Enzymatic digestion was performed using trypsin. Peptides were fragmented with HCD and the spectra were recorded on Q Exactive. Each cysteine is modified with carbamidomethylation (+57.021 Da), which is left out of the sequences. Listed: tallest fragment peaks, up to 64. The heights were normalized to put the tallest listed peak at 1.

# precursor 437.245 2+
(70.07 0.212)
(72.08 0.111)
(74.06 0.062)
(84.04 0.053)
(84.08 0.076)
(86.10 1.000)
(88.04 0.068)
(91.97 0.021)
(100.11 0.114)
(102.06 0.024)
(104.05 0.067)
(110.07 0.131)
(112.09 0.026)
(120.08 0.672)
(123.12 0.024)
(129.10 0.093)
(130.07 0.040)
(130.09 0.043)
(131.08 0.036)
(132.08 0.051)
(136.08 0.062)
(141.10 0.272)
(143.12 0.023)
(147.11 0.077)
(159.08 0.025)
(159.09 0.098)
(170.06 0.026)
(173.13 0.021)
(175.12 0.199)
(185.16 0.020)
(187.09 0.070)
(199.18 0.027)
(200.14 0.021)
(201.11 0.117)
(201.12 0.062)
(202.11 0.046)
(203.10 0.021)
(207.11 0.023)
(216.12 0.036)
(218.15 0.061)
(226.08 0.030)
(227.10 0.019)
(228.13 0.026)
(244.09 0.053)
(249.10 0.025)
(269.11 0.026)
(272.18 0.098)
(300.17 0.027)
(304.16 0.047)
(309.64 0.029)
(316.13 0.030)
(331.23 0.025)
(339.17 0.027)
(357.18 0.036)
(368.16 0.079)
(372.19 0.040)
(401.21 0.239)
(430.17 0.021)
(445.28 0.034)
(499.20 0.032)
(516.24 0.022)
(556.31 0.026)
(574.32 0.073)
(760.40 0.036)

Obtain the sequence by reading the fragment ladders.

The neutral mass calculated from the precursor m/z 437.245 and charge 2+ is 872.475 Da.

y ladder (C-terminus first), start = water + proton (19.018):
y1 147.11: +128.09 = K
y2 218.15: +71.04 = A
y3 331.23: +113.08 = L/I
y4 445.28: +114.05 = N
y5 574.32: +129.04 = E
y6 760.40: +186.08 = W
From the end of the y ladder to the whole peptide (MH+): 113.08 = L/I

LWENLAK matches; calculated mass 872.476 Da. The ladders do not distinguish L from I.

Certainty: 99%
Interpreted peaks:
- 86.10: immonium L/I
- 401.21: a3
- 272.18: a2
- 159.09: immonium W
- 129.10: y1-18
- 147.11: y1
- 84.08: immonium K-17
- 574.32: y5
- 201.12: y2-17
- 218.15: y2
- 84.04: immonium E-18
- 130.09: y1-17
- 372.19: y6-17^2
- 357.18: internal ENL
- 760.40: y6
- 445.28: y4
- 300.17: b2
- 339.17: internal ENL-18
- 556.31: y5-18
- 331.23: y3
- 102.06: immonium E
- 200.14: y2-18
- 430.17: internal WEN